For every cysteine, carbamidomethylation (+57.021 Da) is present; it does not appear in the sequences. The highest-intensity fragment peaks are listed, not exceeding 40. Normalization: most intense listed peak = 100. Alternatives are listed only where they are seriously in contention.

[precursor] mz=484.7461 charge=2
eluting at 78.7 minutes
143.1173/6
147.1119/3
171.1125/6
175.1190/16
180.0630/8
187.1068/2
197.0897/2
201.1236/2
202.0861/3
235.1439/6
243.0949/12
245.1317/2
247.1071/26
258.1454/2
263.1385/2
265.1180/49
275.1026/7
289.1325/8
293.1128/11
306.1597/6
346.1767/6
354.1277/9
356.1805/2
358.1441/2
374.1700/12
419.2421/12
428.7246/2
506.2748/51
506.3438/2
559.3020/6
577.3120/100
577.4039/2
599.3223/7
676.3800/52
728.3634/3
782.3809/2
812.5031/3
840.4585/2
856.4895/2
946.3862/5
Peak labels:
- 175.1190: y_1
- 306.1597: y_2
- 419.2421: y_3
- 506.2748: y_4
- 577.3120: y_5
- 676.3800: y_6
- 293.1128: b_2
- 289.1325: y_2-NH3
- 559.3020: y_5-H2O
- 275.1026: b_2-H2O
- 374.1700: b_3-H2O
- 265.1180: a_2
- 143.1173: int VA-CO
- 171.1125: int VA
- 201.1236: int SL
- 235.1439: int YV-CO
- 245.1317: int LM
- 258.1454: int VAS
- 263.1385: int YV
Match: EYVASLMR
Confidence: high, 99%
PTMs: none
Formula: C42H69N11O13S
Precursor error: -2.1 ppm
Explained intensity: 77%
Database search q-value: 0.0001
Species: Bdellovibrio bacteriovorus

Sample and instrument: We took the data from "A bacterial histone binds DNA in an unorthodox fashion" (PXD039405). Conditions of this sample: organism: Bdellovibrio bacteriovorus; material: cells; extract: whole cell extract; method: Q Exactive, HCD, 120 min gradient. Peptides were generated by digestion with trypsin. Peptides were fragmented with HCD.